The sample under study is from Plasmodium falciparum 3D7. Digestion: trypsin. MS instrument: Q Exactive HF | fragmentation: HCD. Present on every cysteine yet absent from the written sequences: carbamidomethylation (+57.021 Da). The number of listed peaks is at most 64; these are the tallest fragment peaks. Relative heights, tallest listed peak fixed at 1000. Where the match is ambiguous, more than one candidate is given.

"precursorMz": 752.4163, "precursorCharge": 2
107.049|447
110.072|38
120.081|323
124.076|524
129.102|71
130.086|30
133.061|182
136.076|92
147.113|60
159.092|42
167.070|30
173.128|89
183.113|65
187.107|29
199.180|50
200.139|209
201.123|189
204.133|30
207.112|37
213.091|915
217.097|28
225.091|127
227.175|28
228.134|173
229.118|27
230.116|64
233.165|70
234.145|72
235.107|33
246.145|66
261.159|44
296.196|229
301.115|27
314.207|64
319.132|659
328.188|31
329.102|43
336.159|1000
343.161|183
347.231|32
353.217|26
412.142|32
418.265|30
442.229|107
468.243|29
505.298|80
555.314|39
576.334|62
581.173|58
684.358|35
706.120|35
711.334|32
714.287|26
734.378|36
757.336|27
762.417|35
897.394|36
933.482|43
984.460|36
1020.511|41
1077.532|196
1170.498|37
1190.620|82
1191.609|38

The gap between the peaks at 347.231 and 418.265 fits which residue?
That is a gap of 71.034, so it matches alanine (A) (residue mass 71.037).

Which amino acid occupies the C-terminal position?
Lysine (K)

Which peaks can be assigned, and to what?
129.102 y1-H2O
130.086 y1-NH3
147.113 y1
159.092 imm W
173.128 a2
183.113 b2-H2O
201.123 b2
234.145 y2
296.196 b3-H2O
314.207 b3
347.231 y3
418.265 y4
505.298 y5
576.334 y6
762.417 y7
933.482 y9
1020.511 y10
1077.532 y11
1190.620 y12

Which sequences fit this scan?
1) ISILGSGNWASAISK - 99%

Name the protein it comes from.
Glycerol-3-phosphate dehydrogenase [NAD(+)] (PF3D7_1216200, Q8I5P5), residues 16 to 30.

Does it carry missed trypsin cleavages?
No missed cleavages.

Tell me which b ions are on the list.
b2 and b3.